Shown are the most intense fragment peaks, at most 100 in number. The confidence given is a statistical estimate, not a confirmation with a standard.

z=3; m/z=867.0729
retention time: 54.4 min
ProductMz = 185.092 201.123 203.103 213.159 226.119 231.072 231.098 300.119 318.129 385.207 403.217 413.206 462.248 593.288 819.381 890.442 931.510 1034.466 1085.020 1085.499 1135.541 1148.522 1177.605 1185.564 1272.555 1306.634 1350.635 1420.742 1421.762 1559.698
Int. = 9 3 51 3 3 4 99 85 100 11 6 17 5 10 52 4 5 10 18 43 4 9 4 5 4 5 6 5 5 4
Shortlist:
* TESLPGAHMREELNSQPEMWTR 0.90
Modified residues: none; Theoretical neutral mass: 2598.1955 Da; Precursor neutral mass: 2598.197 Da; Stretches of unproven order: T1-E2, P5-L13, S15-Q16, P17-E18, W20-R22
Annotated peaks: {"201.123": "internal SL", "203.103": "a2", "226.119": "internal QP", "231.098": "b2", "300.119": "b3-H2O", "318.129": "b3", "413.206": "b4-H2O", "462.248": "y3", "593.288": "y4", "819.381": "y6", "1034.466": "y8", "1085.020": "y18²⁺", "1148.522": "y9"}

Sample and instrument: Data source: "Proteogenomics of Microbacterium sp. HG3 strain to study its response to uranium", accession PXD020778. Taxon: Microbacterium sp. Experimental condition: strain: HG3. The proteins had been digested by trypsin. Instrument for these spectra: Q Exactive HF.